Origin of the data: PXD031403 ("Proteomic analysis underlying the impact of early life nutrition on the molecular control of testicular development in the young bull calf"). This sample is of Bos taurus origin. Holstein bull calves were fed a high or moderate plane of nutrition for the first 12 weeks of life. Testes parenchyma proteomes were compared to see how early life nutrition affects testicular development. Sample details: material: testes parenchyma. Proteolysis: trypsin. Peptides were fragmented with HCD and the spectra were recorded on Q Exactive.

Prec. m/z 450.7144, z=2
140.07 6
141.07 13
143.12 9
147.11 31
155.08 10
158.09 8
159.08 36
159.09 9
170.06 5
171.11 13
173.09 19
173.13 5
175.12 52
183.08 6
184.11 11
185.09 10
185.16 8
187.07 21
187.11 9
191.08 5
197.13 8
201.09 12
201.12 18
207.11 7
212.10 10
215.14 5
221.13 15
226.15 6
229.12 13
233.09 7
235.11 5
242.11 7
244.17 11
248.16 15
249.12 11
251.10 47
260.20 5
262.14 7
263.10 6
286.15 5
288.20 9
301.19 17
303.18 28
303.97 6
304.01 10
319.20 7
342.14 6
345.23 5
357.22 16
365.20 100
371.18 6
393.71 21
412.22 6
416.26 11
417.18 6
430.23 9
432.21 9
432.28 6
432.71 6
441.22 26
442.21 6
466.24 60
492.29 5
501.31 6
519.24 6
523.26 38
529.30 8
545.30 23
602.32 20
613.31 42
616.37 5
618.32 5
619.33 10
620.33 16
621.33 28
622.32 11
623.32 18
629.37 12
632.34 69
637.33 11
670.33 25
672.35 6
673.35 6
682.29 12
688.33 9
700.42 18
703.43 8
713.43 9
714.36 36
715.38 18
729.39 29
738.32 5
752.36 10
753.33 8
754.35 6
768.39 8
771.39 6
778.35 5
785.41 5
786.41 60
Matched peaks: y1 +R (175.12), y2 +Q (303.18), y3 +Y (466.24), y4 +F (613.31), y5 +T (714.36), b2 +DA (187.07), y1-NH3 (158.09), y2-NH3 (286.15), b4-H2O (417.18), a2 (159.08)
ID: DATFYQR - very high
Modifications: none
Elemental formula: C40H57N11O13
Error: +0.6 ppm
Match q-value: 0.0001
From protein: Protein KRI1 homolog (KRI1, Q0V8M0)
Location: 84-90
Order not fixed by the main ion series: D1-A2